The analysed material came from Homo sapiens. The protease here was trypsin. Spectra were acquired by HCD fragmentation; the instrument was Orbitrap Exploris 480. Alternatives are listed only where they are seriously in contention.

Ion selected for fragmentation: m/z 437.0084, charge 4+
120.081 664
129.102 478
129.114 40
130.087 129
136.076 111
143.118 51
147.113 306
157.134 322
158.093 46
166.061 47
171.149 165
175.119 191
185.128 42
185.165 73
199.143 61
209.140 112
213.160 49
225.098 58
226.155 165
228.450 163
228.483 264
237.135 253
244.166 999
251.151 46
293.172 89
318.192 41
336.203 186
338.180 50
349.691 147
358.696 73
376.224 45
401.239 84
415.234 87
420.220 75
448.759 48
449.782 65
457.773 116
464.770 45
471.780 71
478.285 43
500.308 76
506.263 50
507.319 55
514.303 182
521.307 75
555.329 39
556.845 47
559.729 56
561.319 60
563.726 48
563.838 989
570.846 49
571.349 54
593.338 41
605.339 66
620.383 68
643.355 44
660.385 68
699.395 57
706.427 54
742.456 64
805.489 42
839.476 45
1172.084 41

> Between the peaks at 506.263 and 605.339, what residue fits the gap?
The separation is 99.076, consistent with valine (V) at residue mass 99.068.

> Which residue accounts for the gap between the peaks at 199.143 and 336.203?
The gap amounts to 137.060; the matching residue is histidine (H) at residue mass 137.059.

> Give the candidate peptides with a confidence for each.
VVHVVDKHILVFDPK 0.99

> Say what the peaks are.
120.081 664 imm. F
129.102 478 y1-H2O
129.114 40 none
130.087 129 y1-NH3
136.076 111 none
143.118 51 none
147.113 306 y1
157.134 322 none
158.093 46 none
166.061 47 none
171.149 165 a2
175.119 191 none
185.128 42 none
185.165 73 none
199.143 61 b2
209.140 112 none
213.160 49 none
225.098 58 none
226.155 165 y2-H2O
228.450 163 none
228.483 264 none
237.135 253 none
244.166 999 y2
251.151 46 none
293.172 89 none
318.192 41 b3-H2O
336.203 186 b3
338.180 50 none
349.691 147 none
358.696 73 none
376.224 45 none
401.239 84 none
415.234 87 none
420.220 75 none
448.759 48 b8-H2O^2+
449.782 65 none
457.773 116 b8^2+
464.770 45 none
471.780 71 none
478.285 43 none
500.308 76 none
506.263 50 y4
507.319 55 none
514.303 182 b9^2+
521.307 75 none
555.329 39 none
556.845 47 none
559.729 56 none
561.319 60 none
563.726 48 none
563.838 989 none
570.846 49 b10^2+
571.349 54 b10^2+ isotope
593.338 41 none
605.339 66 y5
620.383 68 b11^2+
643.355 44 none
660.385 68 none
699.395 57 none
706.427 54 none
742.456 64 none
805.489 42 none
839.476 45 none
1172.084 41 none